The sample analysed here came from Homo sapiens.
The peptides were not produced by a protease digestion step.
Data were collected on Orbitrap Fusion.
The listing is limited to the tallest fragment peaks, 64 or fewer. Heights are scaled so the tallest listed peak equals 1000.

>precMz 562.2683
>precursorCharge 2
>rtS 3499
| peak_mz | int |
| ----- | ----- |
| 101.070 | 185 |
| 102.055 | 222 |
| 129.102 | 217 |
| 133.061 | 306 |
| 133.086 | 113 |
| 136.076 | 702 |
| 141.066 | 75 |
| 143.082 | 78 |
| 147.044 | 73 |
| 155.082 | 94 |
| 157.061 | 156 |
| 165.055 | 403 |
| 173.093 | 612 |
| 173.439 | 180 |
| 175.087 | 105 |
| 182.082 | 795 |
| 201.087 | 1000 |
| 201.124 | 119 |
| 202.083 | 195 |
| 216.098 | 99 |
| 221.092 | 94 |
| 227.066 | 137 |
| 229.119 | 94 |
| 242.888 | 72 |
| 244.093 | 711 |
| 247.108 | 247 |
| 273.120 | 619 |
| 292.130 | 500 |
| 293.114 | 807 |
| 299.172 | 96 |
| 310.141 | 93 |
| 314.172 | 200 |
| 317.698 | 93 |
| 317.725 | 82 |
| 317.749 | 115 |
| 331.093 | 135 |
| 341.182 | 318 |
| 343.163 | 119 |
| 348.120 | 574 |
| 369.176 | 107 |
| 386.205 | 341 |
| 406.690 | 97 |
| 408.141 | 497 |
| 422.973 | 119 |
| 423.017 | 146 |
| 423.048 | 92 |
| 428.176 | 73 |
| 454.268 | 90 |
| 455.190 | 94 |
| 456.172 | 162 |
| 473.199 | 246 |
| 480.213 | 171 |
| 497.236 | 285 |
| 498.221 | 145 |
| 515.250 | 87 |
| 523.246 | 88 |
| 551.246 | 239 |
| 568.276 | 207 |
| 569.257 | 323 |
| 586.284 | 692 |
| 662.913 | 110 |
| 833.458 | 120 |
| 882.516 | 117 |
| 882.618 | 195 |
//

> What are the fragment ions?
201.087,b2
293.114,y2-NH3
182.082,y1
244.093,internal-DQ
136.076,imm. Y
586.284,b6
273.120,internal-SNA
173.093,a2
292.130,y2-H2O
408.141,y3-NH3
386.205,internal-ISNA
569.257,b6-NH3
497.236,b5-H2O
102.055,imm. E
568.276,b6-H2O
314.172,b3
202.083,internal-SN
101.070,imm. Q
498.221,b5-NH3
201.124,internal-IS
216.098,internal-DQ-CO
299.172,internal-NAI
229.119,internal-ID
310.141,y2
515.250,b5

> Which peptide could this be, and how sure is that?
AEISNAIDQY
How sure: 99%

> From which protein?
Bifunctional purine biosynthesis protein ATIC (ATIC, P31939), residues 485 to 494.

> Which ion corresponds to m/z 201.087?
The signal at m/z 201.087 corresponds to b2, namely the first 2 residues (AE), charge 1+.